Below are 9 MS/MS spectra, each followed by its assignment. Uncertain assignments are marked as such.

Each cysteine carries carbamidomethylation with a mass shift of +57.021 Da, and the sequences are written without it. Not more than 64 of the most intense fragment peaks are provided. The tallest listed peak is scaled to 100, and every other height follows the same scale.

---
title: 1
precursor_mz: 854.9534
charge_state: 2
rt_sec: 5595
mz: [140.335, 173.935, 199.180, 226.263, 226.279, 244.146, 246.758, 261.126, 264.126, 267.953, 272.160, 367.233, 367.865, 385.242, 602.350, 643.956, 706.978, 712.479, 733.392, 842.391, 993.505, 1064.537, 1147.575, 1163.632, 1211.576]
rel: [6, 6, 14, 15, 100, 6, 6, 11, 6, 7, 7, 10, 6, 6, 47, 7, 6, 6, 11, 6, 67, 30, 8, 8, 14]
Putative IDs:
#1 LLSALM(ox)APYMPSLSAK (90%)
Precursor mass error: -1.0 ppm; Bonds covered: 6 of 15; Protein's organism: Chlamydomonas reinhardtii
Annotated peaks: 993.51 y9 | 602.35 y6 | 1064.54 y10 | 199.18 a2 | 1211.58 y11 | 261.13 int LM(ox) | 733.39 y7 | 367.23 b4-H2O | 1147.58 y11-CH4SO | 272.16 int LSA | 385.24 b4

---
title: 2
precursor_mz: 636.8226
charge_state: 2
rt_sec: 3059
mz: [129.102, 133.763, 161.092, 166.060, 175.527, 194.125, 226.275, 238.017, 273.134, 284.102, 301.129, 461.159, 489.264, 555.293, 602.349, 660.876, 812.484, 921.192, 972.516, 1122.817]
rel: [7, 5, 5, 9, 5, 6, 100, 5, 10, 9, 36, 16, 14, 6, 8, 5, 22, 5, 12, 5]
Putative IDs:
#1 YHCPIINLDK (99%)
Precursor mass error: -2.0 ppm; Bonds covered: 5 of 9; Protein's organism: Chlamydomonas reinhardtii
Annotated peaks: 301.13 b2 | 812.48 y7 | 461.16 b3 | 489.26 y4 | 972.52 y8 | 273.13 a2 | 602.35 y5 | 129.10 y1-H2O | 555.29 y9^2

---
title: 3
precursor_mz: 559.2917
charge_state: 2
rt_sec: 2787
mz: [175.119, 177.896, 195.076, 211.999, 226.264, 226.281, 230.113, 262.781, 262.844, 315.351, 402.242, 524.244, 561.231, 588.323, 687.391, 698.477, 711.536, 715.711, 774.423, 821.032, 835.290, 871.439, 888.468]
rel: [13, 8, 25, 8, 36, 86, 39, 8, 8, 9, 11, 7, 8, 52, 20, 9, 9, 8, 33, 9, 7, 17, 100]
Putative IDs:
#1 TQNSVWINR (99%)
Precursor mass error: +1.1 ppm; Bonds covered: 6 of 8; Protein's organism: Chlamydomonas reinhardtii
Annotated peaks: 888.47 y7 | 588.32 y4 | 230.11 b2 | 774.42 y6 | 687.39 y5 | 871.44 y7-NH3 | 175.12 y1 | 402.24 y3

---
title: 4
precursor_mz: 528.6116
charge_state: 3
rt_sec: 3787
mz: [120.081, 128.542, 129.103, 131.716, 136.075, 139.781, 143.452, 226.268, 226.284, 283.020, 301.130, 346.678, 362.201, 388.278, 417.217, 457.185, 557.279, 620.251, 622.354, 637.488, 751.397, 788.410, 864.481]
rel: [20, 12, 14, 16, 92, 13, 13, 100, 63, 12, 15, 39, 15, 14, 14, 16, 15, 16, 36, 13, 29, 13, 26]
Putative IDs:
#1 KQHYYLEFLNTK (90%)
Precursor mass error: -0.9 ppm; Bonds covered: 5 of 11; Protein's organism: Chlamydomonas reinhardtii
Annotated peaks: 136.08 imm. Y | 622.35 y5 | 751.40 y6 | 864.48 y7 | 120.08 b2-H2O^2 | 557.28 b4 | 301.13 int HY | 362.20 y3 | 417.22 b6^2 | 129.10 y1-H2O

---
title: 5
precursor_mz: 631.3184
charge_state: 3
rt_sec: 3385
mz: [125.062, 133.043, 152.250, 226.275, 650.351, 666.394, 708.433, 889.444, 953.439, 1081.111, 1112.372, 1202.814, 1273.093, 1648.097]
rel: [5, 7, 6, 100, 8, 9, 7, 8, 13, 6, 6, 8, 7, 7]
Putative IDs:
#1 LNKLPAAACGDMVM(ox)ASVK (45%)
#2 LNKLPAAACGDM(ox)VMASVK (15%)
The fragments leave the site open.
Annotated peaks for the first candidate: 953.44 y9 | 889.44 y9-CH4SO | 650.35 y6 | 708.43 b7 | 133.04 imm. C(cam)

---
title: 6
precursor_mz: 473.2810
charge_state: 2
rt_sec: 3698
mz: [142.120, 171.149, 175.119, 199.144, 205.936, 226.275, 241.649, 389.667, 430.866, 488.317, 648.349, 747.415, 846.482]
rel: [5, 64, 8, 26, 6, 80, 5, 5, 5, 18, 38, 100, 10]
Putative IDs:
#1 VVVCSLLR (99%)
Precursor mass error: -0.3 ppm; Bonds covered: 5 of 7; Protein's organism: Chlamydomonas reinhardtii
Annotated peaks: 747.42 y6 | 171.15 a2 | 648.35 y5 | 199.14 b2 | 488.32 y4 | 846.48 y7 | 175.12 y1

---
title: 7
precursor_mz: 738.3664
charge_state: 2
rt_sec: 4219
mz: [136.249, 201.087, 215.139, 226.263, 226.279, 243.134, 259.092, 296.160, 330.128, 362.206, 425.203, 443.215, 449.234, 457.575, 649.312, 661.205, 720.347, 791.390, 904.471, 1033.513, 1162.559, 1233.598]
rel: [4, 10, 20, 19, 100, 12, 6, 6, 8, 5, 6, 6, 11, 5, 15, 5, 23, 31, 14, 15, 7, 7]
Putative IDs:
#1 ELAEELAAAESSQK (99%)
Precursor mass error: +2.1 ppm; Bonds covered: 9 of 13; Protein's organism: Chlamydomonas reinhardtii
Annotated peaks: 791.39 y8 | 720.35 y7 | 215.14 a2 | 1033.51 y10 | 649.31 y6 | 904.47 y9 | 243.13 b2 | 449.23 y4 | 201.09 int AE | 330.13 int AEE | 1162.56 y11 | 1233.60 y12 | 443.22 b4 | 425.20 b4-H2O | 296.16 b3-H2O | 259.09 int EE | 362.21 y3

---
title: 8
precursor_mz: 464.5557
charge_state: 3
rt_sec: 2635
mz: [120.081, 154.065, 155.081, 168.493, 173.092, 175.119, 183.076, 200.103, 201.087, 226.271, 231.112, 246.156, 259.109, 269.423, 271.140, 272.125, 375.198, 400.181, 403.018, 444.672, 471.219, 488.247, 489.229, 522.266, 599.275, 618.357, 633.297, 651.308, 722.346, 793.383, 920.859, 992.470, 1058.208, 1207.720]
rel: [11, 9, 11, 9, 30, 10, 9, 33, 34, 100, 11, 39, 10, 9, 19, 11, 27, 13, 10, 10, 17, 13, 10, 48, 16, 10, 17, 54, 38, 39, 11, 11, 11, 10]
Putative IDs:
#1 AEAQAQAAEFEAR (99%)
Precursor mass error: -1.7 ppm; Bonds covered: 11 of 12; Protein's organism: Chlamydomonas reinhardtii
Annotated peaks: 651.31 y5 | 522.27 y4 | 793.38 y7 | 246.16 y2 | 722.35 y6 | 201.09 b2 | 200.10 int AQ | 173.09 a2 | 375.20 y3 | 271.14 int AQA | 471.22 b5 | 633.30 y5-H2O | 599.28 b6 | 400.18 b4 | 992.47 y9 | 272.13 b3 | 120.08 imm. F | 175.12 y1 | 183.08 b2-H2O

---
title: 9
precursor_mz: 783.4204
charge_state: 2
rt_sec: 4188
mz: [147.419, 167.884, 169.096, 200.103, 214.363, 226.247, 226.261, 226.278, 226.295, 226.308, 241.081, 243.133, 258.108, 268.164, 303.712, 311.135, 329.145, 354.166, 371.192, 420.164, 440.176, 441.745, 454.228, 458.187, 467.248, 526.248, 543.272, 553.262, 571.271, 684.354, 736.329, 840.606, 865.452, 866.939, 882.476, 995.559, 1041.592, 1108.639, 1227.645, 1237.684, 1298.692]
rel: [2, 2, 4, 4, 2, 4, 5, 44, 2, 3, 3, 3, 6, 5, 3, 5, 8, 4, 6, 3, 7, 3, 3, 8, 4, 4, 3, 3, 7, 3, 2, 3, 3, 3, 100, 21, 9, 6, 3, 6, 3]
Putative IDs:
#1 EAQELLPGGVNSPVR (90%)
Precursor mass error: +3.4 ppm; Bonds covered: 4 of 14; Protein's organism: Chlamydomonas reinhardtii
Annotated peaks: 882.48 y9 | 995.56 y10 | 458.19 b4 | 329.15 b3 | 571.27 b5 | 440.18 b4-H2O | 258.11 int QE | 1108.64 y11 | 371.19 int QEL | 1237.68 y12 | 311.14 b3-H2O | 268.16 int LPG | 200.10 int AQ | 865.45 y9-NH3 | 553.26 b5-H2O | 243.13 int EL | 543.27 a5 | 684.35 b6 | 441.75 y9^2

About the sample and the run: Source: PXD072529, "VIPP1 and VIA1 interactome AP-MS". The study's record names Synechocystis sp. PCC 6803 and Chlamydomonas reinhardtii. Digitonin lysis, anti-VIPP1 (Protein A Dynabeads) or anti-FLAG M2 immunoprecipitation, SDS-PAGE, in-gel reduction, alkylation and trypsin digestion; nano-LC C18 with Orbitrap Exploris 480 FAIMS DDA or Orbitrap Astral DIA. Recorded for this sample: extract: co-immunoprecipitation eluate, in-gel trypsin digest. Digestion was done with trypsin. Fragmentation technique: HCD.